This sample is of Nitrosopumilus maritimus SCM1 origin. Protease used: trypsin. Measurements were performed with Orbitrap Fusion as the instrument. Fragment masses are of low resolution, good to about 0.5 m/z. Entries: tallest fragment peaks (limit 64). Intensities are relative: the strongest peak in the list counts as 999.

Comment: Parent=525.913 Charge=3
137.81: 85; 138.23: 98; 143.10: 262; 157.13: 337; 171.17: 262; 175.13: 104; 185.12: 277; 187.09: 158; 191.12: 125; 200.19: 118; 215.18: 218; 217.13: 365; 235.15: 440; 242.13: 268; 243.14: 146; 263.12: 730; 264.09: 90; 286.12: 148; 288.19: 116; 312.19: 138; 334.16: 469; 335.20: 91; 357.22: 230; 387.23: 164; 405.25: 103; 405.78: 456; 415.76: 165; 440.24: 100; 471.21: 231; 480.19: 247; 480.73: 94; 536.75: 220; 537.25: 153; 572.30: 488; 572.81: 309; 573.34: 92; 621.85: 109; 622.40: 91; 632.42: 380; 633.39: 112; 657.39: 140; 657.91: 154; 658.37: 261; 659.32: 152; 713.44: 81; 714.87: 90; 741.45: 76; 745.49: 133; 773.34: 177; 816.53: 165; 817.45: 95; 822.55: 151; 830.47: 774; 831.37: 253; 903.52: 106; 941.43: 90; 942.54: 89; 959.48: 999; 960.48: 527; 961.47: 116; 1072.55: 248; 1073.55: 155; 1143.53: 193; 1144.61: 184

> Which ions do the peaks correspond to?
157.13: y1-H2O, 175.13: y1, 217.13: b4^2, 235.15: a2, 263.12: b2, 312.19: y2, 334.16: b3, 387.23: y6^2, 405.25: a4, 415.76: y7^2, 440.24: y3, 480.19: y8^2, 536.75: y9^2, 572.30: y10^2, 621.85: y11^2, 657.39: y12^2, 658.37: y5, 714.87: y13^2, 773.34: y6, 830.47: y7, 831.37: y7 M+1, 941.43: y8-H2O, 959.48: y8, 960.48: y8 M+1, 1072.55: y9, 1073.55: y9 M+1, 1143.53: y10

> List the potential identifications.
FDAVAIEGDMSQHR (near certain, 99%)